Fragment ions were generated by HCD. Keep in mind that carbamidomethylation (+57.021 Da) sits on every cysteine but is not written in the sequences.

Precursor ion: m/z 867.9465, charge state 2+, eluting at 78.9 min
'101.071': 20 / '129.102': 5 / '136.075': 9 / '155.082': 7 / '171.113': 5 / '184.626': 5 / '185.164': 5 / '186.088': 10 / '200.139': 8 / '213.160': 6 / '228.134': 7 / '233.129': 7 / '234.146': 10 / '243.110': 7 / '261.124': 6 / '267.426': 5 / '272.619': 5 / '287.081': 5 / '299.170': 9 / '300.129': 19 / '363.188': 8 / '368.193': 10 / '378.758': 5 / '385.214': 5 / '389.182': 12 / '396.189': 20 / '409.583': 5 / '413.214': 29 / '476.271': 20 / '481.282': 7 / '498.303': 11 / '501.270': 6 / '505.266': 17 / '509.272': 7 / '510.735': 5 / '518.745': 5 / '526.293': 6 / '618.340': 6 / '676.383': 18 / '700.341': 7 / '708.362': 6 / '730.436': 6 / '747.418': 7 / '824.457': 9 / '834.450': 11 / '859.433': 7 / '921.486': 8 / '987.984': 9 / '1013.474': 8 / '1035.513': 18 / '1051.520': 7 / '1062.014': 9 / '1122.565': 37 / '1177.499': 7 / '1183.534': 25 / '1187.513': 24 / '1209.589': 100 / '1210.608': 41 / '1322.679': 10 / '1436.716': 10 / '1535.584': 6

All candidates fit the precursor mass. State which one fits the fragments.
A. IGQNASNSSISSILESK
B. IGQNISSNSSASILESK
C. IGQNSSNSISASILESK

The answer is B, IGQNISSNSSASILESK. A count of matched b and y ions gives 9 for A, 16 for B and 11 for C.

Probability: 0.99
Annotation: {"234.146": "y2", "363.188": "y3", "476.271": "y4", "676.383": "y6", "747.418": "y7", "834.450": "y8", "921.486": "y9", "1035.513": "y10", "1122.565": "y11", "1209.589": "y12", "1322.679": "y13", "1436.716": "y14", "171.113": "b2", "299.170": "b3", "413.214": "b4", "526.293": "b5", "129.102": "y1-H2O", "396.189": "b4-NH3", "509.272": "b5-NH3", "498.303": "a5", "859.433": "precursor-NH3 2+", "186.088": "int(GQ)", "200.139": "int(NI-CO)", "228.134": "int(NI)", "243.110": "int(QN)", "300.129": "int(GQN)", "101.071": "Imm-Q"}